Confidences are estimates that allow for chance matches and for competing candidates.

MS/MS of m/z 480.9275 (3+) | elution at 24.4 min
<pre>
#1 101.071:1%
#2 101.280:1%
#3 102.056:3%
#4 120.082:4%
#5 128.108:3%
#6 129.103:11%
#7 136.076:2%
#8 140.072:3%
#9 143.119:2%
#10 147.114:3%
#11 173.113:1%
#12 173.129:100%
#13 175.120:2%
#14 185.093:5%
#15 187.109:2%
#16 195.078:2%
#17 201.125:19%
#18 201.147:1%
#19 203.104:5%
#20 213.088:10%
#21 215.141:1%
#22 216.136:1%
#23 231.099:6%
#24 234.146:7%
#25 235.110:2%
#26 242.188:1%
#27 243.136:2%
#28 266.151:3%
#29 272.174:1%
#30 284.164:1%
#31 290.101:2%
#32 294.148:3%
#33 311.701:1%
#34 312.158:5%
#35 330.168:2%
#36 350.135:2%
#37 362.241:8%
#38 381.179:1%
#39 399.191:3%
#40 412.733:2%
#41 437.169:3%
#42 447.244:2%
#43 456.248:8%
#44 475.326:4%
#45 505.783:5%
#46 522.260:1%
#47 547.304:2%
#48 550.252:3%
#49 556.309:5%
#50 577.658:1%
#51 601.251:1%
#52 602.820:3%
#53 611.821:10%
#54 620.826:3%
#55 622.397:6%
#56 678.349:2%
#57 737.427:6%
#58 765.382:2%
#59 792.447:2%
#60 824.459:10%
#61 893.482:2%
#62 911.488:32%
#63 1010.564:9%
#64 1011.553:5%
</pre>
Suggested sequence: SIETVSSDFLKSK
Est. probability: 99%
Chemical formula: C63H105N15O23; Error: +6.9 ppm; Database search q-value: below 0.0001; Neutral mass: 1439.761 Da
Peaks accounted for: immonium E 102.06, immonium F 120.08, y1-H2O 129.10, y1 147.11, y3-NH3++ 173.11, a2 173.13, int(VS) 187.11, b2 201.13, int(ET-CO) 203.10, int(ET-H2O) 213.09, int(IE-CO) 215.14, y2-H2O 216.14, int(ET) 231.10, y2 234.15, int(LK) 242.19, int(IE) 243.14, int(SSD) 290.10, y5++ 311.70, b3-H2O 312.16, b3 330.17, int(SDF) 350.14, y3 362.24, y7++ 412.73, int(SSDF) 437.17, y8-H2O++ 447.24, y8++ 456.25, y4 475.33, y9++ 505.78, y10-H2O++ 547.30, y10++ 556.31, y11-H2O++ 611.82, y11++ 620.83, y5 622.40, y6 737.43, y7 824.46, y8-H2O 893.48, y8 911.49, y9 1010.56

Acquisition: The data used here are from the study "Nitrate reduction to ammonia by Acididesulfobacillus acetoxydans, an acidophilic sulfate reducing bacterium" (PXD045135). Species: Acididesulfobacillus acetoxydans. Recorded for this sample: strain: DSM 29876; material: cells; medium: anoxic basal medium with glycerol and yeast extract; time: mid-exponential phase; treatment: sulfate as electron acceptor (20 mM sulfate). The peptides result from digestion with trypsin. Instrument used: Orbitrap Exploris 480. Fragmentation used: HCD.